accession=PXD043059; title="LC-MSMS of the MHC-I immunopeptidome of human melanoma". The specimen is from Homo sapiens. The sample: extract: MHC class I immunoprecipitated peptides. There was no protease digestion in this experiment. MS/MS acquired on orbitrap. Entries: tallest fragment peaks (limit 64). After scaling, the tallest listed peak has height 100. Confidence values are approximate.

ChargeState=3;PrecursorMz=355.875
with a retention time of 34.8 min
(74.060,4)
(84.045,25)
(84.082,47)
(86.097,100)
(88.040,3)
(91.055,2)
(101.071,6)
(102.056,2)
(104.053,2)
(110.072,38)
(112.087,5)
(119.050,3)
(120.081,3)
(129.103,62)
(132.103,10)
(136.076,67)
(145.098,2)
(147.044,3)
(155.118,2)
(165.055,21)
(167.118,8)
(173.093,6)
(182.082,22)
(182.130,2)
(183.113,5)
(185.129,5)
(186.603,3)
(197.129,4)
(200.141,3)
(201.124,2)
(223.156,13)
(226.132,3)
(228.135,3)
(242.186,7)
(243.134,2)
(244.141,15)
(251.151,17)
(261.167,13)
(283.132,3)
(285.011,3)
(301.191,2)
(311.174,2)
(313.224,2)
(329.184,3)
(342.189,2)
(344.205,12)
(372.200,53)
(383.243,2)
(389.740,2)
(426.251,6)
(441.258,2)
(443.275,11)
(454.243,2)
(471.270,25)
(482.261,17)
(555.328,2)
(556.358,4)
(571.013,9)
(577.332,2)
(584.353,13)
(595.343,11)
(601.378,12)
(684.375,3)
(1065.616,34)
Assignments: {"182.082": "y(1)", "283.132": "y(2)", "482.261": "y(4)", "595.343": "y(5)", "244.141": "b(2)", "372.200": "b(3)", "186.603": "b(3) 2+", "471.270": "b(4)", "584.353": "b(5)", "577.332": "y(5)-H2O", "226.132": "b(2)-H2O", "454.243": "b(4)-NH3", "383.243": "b(7)-H2O 2+", "344.205": "a(3)", "443.275": "a(4)", "556.358": "a(5)", "1065.616": "precursor", "145.098": "internal AT-CO", "173.093": "internal AT", "200.141": "internal KA", "228.135": "internal QV", "242.186": "internal IK", "313.224": "internal IKA", "74.060": "imm(T)", "84.045": "imm(Q-NH3)", "84.082": "imm(K-NH3)", "86.097": "imm(L/I)", "101.071": "imm(Q)", "112.087": "imm(R-NH3)", "136.076": "imm(Y)"}
Peptide call: RSQVIKATY 0.99
Modified residues: none; Formula: C47H80N14O14; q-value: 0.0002; Species: Homo sapiens; Observed mass: 1064.603 Da